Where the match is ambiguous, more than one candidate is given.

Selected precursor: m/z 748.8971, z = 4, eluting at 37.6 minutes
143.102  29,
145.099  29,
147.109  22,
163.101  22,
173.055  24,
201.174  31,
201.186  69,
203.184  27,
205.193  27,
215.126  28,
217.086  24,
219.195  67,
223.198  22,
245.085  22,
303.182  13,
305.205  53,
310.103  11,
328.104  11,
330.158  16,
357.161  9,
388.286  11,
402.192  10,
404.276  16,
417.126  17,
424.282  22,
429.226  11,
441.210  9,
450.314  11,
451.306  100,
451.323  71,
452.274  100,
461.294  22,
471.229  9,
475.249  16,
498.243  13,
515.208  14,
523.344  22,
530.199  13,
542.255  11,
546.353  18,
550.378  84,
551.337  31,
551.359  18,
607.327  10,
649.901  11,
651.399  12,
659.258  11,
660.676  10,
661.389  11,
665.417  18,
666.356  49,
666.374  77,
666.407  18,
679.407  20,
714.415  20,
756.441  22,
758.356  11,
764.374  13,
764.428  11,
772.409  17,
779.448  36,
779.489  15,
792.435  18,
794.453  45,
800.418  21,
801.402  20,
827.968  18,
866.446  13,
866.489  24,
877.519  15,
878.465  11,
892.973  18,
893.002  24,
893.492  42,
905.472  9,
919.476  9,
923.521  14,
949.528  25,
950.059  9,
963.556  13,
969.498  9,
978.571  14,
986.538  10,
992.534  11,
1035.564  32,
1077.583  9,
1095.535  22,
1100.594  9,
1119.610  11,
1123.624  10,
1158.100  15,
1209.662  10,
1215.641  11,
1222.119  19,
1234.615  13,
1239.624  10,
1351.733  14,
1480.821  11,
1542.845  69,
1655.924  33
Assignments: y1 451.323, y2 550.378, y4 794.453, y7 1095.535, b1 452.274, b2 551.359, b3 666.374, b4 779.448, b5 866.489, b6^2 649.901, b7^2 714.415, b8 1542.845, b9 1655.924, b10^2 893.002, b11^2 949.528, b13^2 1035.564, b16^2 1222.119, y5-18 905.472, a1 424.282, internal GDED 417.126
Proposed peptide: [iTRAQ8plex]-FVDISK[iTRAQ8plex]EDLELGDEDEVK[iTRAQ8plex] (confident, 99%)
Modified residues: an iTRAQ 8-plex tag on the N-terminus, an iTRAQ 8-plex tag on K6 and an iTRAQ 8-plex tag on K18
Elemental formula: C111[13C]21H214N29[15N]3O45
Monoisotopic mass: 2991.6056 Da
Precursor error: -15.5 ppm
Matched intensity: 33%
Bond coverage: 15 of 17
Measured neutral mass: 2991.559 Da
Order not shown by the fragments: G12-D13, D15-E16

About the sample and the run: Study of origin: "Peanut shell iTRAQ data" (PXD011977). Species of origin: Arachis hypogaea. Experimental condition: run type: fraction series; material: shell; extract: high-pH reversed-phase peptide fraction; itraq channels: mixed treatment conditions. Enzyme: trypsin. Acquisition was done on TripleTOF 5600.